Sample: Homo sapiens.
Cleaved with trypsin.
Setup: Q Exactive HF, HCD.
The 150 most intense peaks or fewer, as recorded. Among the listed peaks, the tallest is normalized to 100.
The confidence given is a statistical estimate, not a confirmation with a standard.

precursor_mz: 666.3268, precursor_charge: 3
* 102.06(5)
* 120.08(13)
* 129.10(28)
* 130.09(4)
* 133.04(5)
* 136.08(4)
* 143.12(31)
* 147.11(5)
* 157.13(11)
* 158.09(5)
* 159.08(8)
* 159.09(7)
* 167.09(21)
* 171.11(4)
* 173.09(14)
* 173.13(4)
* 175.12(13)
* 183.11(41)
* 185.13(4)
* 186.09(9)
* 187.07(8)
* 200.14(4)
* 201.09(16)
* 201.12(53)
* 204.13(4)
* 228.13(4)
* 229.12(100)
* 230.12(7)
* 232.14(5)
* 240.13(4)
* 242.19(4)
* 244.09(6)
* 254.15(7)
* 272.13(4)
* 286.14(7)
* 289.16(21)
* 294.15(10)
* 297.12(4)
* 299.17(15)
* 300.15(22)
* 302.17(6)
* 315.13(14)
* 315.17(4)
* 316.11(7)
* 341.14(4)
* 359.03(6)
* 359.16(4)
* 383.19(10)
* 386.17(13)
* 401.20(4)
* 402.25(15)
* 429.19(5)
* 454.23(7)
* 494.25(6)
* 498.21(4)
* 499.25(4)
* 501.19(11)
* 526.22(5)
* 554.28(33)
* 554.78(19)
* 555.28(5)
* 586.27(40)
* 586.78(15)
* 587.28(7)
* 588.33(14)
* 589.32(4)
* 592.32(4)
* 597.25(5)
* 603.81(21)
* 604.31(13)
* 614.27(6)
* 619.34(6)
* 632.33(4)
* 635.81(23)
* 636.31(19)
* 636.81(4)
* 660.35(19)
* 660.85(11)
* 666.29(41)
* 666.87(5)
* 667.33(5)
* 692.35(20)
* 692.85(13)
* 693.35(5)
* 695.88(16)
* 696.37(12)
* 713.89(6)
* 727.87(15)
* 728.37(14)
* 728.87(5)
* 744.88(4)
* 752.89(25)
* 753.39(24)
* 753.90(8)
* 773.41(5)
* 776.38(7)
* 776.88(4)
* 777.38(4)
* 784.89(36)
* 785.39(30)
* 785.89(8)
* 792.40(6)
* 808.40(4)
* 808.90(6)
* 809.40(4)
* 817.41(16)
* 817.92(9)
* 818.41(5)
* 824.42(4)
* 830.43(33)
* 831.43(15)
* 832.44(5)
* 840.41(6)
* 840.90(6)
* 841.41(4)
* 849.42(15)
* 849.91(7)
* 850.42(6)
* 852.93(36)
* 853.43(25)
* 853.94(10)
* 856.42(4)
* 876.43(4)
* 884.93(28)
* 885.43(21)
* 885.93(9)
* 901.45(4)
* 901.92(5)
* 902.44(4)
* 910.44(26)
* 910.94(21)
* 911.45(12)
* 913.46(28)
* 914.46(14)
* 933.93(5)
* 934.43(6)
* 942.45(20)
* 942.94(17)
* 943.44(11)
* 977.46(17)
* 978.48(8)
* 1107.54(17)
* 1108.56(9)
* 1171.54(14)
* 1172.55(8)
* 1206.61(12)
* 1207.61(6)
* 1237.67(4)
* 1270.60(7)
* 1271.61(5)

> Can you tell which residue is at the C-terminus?
It is arginine (R).

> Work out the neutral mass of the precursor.
A neutral mass of 1995.959 Da follows from (m/z − 1.00728) × 3.

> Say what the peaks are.
175.12 is y1, 232.14 is y2, 289.16 is y3, 402.25 is y4, 588.33 is y5, 773.41 is y7, 830.43 is y8, 977.46 is y9, 1171.54 is y10, 586.27 is y10++, 1270.60 is y11, 635.81 is y11++, 692.35 is y12++, 727.87 is y13++, 784.89 is y14++, 849.42 is y15++, 884.93 is y16++, 942.45 is y17++, 229.12 is b2, 300.15 is b3, 429.19 is b4, 614.27 is b6, 158.09 is y1-NH3, 913.46 is y9-CH4SO, 1107.54 is y10-CH4SO, 554.28 is y10-CH4SO++, 1206.61 is y11-CH4SO, 603.81 is y11-CH4SO++, 660.35 is y12-CH4SO++, 752.89 is y14-CH4SO++, 776.38 is y14-NH3++, 817.41 is y15-CH4SO++, 840.41 is y15-H2O++, 852.93 is y16-CH4SO++, 876.43 is y16-NH3++, 910.44 is y17-CH4SO++, 933.93 is y17-NH3++, 526.22 is b5-NH3, 597.25 is b6-NH3, 201.12 is a2, 401.20 is a4, 143.12 is LG-CO internal, 157.13 is AI-CO internal, 159.08 is DA-CO internal, 171.11 is LG internal, 173.09 is AE-CO internal, 185.13 is AI internal, 186.09 is NA internal, 187.07 is DA internal, 201.09 is AE internal, 228.13 is LGG internal, 244.09 is EN internal, 294.15 is VH[Carbamidomethyl] internal, 297.12 is AEN-H2O internal, 299.17 is NAI internal, 315.13 is AEN internal, 316.11 is DAE internal, 386.17 is AENA internal, 498.21 is VH[Carbamidomethyl]M[Oxidation]G internal, 102.06 is immonium E, 159.09 is immonium W, 230.12 is b2 isotope, 554.78 is y10-CH4SO++ isotope, 555.28 is y10-CH4SO++ 2nd isotope, 586.78 is y10++ isotope, 587.28 is y10++ 2nd isotope, 589.32 is y5 isotope, 604.31 is y11-CH4SO++ isotope, 636.31 is y11++ isotope, 636.81 is y11++ 2nd isotope, 660.85 is y12-CH4SO++ isotope, 692.85 is y12++ isotope, 693.35 is y12++ 2nd isotope, 728.37 is y13++ isotope, 728.87 is y13++ 2nd isotope, 753.39 is y14-CH4SO++ isotope, 753.90 is y14-CH4SO++ 2nd isotope, 776.88 is y14-NH3++ isotope, 777.38 is y14-NH3++ 2nd isotope, 785.39 is y14++ isotope, 785.89 is y14++ 2nd isotope, 817.92 is y15-CH4SO++ isotope, 818.41 is y15-CH4SO++ 2nd isotope, 831.43 is y8 isotope, 832.44 is y8 2nd isotope, 840.90 is y15-H2O++ isotope, 841.41 is y15-H2O++ 2nd isotope, 849.91 is y15++ isotope, 850.42 is y15++ 2nd isotope, 853.43 is y16-CH4SO++ isotope, 853.94 is y16-CH4SO++ 2nd isotope, 885.43 is y16++ isotope, 885.93 is y16++ 2nd isotope, 910.94 is y17-CH4SO++ isotope, 911.45 is y17-CH4SO++ 2nd isotope, 934.43 is y17-NH3++ isotope, 942.94 is y17++ isotope, 943.44 is y17++ 2nd isotope, 1172.55 is y10 isotope, 1271.61 is y11 isotope

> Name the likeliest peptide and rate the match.
LDAENAIVH[Carbamidomethyl]M[Oxidation]GGQWLGGR
Confidence: 0.90

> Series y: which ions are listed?
y1, y2, y3, y4, y5, y7, y8, y9, y10, y11, y12, y13, y14, y15, y16 and y17.

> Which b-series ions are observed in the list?
b2, b3, b4 and b6.

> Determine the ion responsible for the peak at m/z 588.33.
Identity of m/z 588.33: y5 - the last 5 residues (WLGGR), charge 1+.

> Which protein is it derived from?
Nucleolysin TIAR (TIAL1, Q01085), residues 149 to 166.